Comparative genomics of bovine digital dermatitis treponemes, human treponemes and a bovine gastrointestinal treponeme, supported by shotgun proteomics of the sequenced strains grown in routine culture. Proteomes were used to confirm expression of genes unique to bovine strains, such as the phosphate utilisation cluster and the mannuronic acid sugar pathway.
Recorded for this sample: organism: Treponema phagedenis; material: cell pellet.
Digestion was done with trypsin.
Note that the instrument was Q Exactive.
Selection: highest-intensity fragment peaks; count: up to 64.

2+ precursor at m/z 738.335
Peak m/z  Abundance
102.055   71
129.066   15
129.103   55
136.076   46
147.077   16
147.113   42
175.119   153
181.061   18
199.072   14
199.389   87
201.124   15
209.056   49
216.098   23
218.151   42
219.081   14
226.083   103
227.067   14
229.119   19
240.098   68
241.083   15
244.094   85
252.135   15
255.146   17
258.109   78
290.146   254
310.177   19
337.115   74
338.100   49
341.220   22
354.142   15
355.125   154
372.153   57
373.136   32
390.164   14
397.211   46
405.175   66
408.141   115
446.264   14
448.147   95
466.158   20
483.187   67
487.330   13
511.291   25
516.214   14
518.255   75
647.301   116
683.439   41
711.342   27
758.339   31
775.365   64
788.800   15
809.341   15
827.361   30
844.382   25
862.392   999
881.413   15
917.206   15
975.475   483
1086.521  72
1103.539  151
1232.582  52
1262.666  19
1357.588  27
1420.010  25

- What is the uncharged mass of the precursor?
  Applying (m/z − 1.00728) × 2 yields 1474.655 Da.

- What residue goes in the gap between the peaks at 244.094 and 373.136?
  A difference of 129.042 is observed; it matches glutamate (E), residue mass 129.043.

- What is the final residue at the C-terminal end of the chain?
  R (arginine).

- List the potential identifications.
  1. ENEQISQELDDR - 99%

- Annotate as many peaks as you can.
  [(102.06, "a1"), (175.12, "y1"), (201.12, "internal IS"), (216.10, "a2"), (226.08, "b2-H2O"), (227.07, "b2-NH3"), (229.12, "internal LD"), (240.10, "internal EQ-H2O"), (244.09, "b2"), (258.11, "internal EQ"), (290.15, "y2"), (354.14, "internal NEQ-H2O"), (355.13, "b3-H2O"), (372.15, "internal NEQ"), (373.14, "b3"), (405.18, "y3"), (483.19, "b4-H2O"), (518.26, "y4"), (647.30, "y5"), (758.34, "y6-NH3"), (775.37, "y6"), (844.38, "y7-H2O"), (862.39, "y7"), (975.48, "y8"), (1103.54, "y9"), (1232.58, "y10")]

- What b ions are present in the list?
  b2 and b3.

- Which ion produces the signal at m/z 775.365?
  The signal at m/z 775.365 is annotated y6: the last 6 residues (QELDDR), charge 1+.

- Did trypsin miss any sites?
  No missed sites.

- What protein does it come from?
  Flagellar protein FlbB (FUT82_14760, A0A0B7GTV2, Treponema phagedenis), residues 95 to 106.